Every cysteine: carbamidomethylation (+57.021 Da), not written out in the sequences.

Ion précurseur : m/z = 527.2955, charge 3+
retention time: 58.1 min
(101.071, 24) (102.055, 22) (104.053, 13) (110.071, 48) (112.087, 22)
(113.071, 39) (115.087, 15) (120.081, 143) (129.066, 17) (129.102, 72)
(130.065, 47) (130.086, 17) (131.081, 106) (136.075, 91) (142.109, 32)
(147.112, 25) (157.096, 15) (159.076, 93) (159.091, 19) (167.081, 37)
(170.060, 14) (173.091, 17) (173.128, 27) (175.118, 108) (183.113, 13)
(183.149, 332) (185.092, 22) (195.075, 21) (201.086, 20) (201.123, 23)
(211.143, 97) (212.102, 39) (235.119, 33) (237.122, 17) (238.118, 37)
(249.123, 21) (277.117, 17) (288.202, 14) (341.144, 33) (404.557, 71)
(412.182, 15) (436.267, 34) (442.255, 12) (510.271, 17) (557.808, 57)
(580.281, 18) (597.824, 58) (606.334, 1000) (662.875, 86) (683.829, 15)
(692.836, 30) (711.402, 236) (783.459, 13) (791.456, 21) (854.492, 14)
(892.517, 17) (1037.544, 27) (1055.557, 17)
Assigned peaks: 102.055 = immonium E, 112.087 = immonium R-NH3, 131.081 = a2, 157.096 = internal SP-CO, 159.076 = b2, 159.091 = immonium W, 167.081 = internal SP-H2O, 173.091 = internal EA-CO, 175.118 = y1, 183.149 = internal PL-CO, 185.092 = internal SP, 201.086 = internal EA, 211.143 = internal PL, 212.102 = internal PN, 238.118 = b3-H2O, 341.144 = internal PNE, 412.182 = internal PNEA, 436.267 = y7^2, 442.255 = y11^3, 557.808 = y9^2, 597.824 = y10-NH3^2, 606.334 = y10^2, 662.875 = y11^2, 711.402 = y12^2, 783.459 = y6-NH3, 854.492 = y7-NH3
Call: ASPLPNEAWVALRR - 90%
PTMs: none
Theoretical neutral mass: 1578.8631 Da
Precursor error: +1.0 ppm
Source protein: F-box/LRR-repeat protein 8 (FBXL8, Q96CD0)
Observed mass: 1578.865 Da
Residues the ladder does not order: A1-S2, N6-E7, A8-R13

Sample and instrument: Sample: Homo sapiens. Sample conditions: material: ejaculated spermatozoa. Protease: trypsin. Fragmented using HCD.